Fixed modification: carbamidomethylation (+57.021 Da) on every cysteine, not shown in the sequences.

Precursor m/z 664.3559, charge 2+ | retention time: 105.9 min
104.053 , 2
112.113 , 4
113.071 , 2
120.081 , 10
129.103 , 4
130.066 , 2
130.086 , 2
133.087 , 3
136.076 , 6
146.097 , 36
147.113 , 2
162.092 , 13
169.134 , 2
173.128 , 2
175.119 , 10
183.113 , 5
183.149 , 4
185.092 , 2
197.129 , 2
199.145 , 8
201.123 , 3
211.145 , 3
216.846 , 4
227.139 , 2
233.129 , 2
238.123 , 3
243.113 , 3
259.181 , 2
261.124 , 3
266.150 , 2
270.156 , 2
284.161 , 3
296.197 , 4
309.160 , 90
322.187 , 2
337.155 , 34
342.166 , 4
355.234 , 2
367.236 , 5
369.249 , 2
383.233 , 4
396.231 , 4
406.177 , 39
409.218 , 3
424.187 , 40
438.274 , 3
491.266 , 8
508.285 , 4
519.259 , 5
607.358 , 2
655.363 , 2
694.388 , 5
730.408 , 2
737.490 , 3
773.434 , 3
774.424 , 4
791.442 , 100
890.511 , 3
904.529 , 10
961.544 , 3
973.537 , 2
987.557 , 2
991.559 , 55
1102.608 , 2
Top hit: (+26)-YFSLPSVVFSR (0.85)
Calculated monoisotopic mass: 1326.6972 Da | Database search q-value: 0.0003 | Protein: UDP-glucuronosyltransferase 1A7 (Ugt1a7, Q6ZQM8) | Species: Mus musculus | Residues whose order the peaks leave open: Y1-F2, F9-S10
Ion assignments:
y(7): 791.442
a(2): 309.160
y(9): 991.559
b(3): 424.187
b(3)-H2O: 406.177
b(2): 337.155
a(1): 162.092
y(8): 904.529
imm F: 120.081
y(1): 175.119
y(4)-NH3: 491.266
int(VV): 199.145
imm Y: 136.076
int(SL-H2O): 183.113
b(4)-H2O: 519.259
y(6): 694.388
y(7)-NH3: 774.424
int(LP-CO): 183.149
y(4): 508.285
int(LP): 211.145
y(7)-H2O: 773.434
y(3): 409.218
int(SL): 201.123
int(PSV): 284.161
y(5): 607.358
int(PS): 185.092
int(PSV-H2O): 266.150
y(9)-H2O: 973.537
int(SL-CO): 173.128

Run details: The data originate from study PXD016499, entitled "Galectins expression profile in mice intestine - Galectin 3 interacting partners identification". Organism of origin: Mus musculus. Conditions of this sample: strain: C57BL/6; material: jejunum enterocytes. The proteins were cleaved with trypsin. Method used for fragmentation: HCD.